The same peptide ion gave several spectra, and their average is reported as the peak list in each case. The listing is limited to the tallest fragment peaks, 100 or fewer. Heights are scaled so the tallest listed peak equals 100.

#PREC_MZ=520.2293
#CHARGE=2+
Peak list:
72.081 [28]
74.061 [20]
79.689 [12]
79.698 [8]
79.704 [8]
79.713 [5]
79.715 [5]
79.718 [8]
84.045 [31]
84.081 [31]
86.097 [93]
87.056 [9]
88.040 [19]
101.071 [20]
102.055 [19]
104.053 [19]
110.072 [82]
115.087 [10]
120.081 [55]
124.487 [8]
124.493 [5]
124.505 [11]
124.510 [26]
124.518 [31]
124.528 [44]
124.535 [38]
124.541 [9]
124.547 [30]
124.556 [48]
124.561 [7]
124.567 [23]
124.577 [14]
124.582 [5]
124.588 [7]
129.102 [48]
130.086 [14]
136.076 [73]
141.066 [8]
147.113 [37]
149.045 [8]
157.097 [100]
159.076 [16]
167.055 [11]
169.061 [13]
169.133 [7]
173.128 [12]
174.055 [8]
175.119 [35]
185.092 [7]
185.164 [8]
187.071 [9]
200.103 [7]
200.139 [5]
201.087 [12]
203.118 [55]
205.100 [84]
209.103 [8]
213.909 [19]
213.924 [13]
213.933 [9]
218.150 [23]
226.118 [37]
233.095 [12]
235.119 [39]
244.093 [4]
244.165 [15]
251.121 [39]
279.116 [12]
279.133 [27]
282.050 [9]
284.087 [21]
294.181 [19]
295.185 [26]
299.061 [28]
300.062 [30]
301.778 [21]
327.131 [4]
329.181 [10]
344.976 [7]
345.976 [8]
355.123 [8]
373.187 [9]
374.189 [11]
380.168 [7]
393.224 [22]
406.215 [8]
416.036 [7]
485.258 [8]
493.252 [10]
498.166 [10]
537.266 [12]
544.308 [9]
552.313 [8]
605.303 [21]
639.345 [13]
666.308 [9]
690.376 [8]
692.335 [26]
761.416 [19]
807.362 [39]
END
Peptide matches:
  TMDSPDFAR, probability 99%
Formula: C43H66N12O16S | Calculated monoisotopic mass: 1038.4440 Da | Explained intensity: 17% | Bonds covered: 5 of 8 | Protein's organism: Escherichia coli
Identified fragments: 74.06 (a1) | 88.04 (immonium D) | 104.05 (immonium M) | 120.08 (immonium F) | 175.12 (y1) | 205.10 (a2) | 233.10 (b2) | 393.22 (y3) | 605.30 (y5) | 692.34 (y6) | 807.36 (y7)

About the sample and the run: The biological source of the sample is Escherichia coli. How were the ions fragmented? By HCD.